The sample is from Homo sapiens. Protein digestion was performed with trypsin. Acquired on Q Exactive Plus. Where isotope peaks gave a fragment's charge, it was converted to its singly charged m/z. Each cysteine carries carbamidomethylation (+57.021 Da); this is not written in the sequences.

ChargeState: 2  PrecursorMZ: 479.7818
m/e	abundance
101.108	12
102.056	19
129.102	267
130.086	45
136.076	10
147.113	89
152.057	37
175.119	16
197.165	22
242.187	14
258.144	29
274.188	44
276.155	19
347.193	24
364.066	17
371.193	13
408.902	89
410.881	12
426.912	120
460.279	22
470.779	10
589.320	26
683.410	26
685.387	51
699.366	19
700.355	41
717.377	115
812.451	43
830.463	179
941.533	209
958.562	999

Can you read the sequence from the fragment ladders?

The precursor ion at m/z 479.7818 carries charge 2+, so its neutral mass is 957.549 Da.

Stepping through the y ions from the C-terminus, beginning from water plus a proton (19.018):
y1 147.113: +128.095 = K
y2 276.155: +129.042 = E
y3 347.193: +71.038 = A
y4 460.279: +113.086 = L/I
y5 589.320: +129.041 = E
y6 717.377: +128.057 = Q
y7 830.463: +113.086 = L/I
Gap between the last y ion and the whole peptide (MH+): 128.09 = K

b series read N-terminus first; origin at a proton (1.007):
b2 242.187: +241.180 = a gap that may be K + L/I (this step gives no order)
b(n) 683.410: +441.223 = an unassigned stretch
b(n) 812.451: +129.041 = E
Step from the last b ion to MH+ less water: 128.09 = K

The matched peptide reads KLQELAEK and has a calculated mass of 957.549 Da. The ladders do not distinguish L from I.

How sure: near certain, 99%
Fragment matches: 147.113 y1; 276.155 y2; 347.193 y3; 460.279 y4; 589.320 y5; 717.377 y6; 830.463 y7; 242.187 b2; 683.410 b6; 812.451 b7; 129.102 y1-H2O; 130.086 y1-NH3; 258.144 y2-H2O; 699.366 y6-H2O; 700.355 y6-NH3; 101.108 a1; 470.779 precursor-H2O++; 958.562 precursor; 371.193 LQE internal; 102.056 Imm-E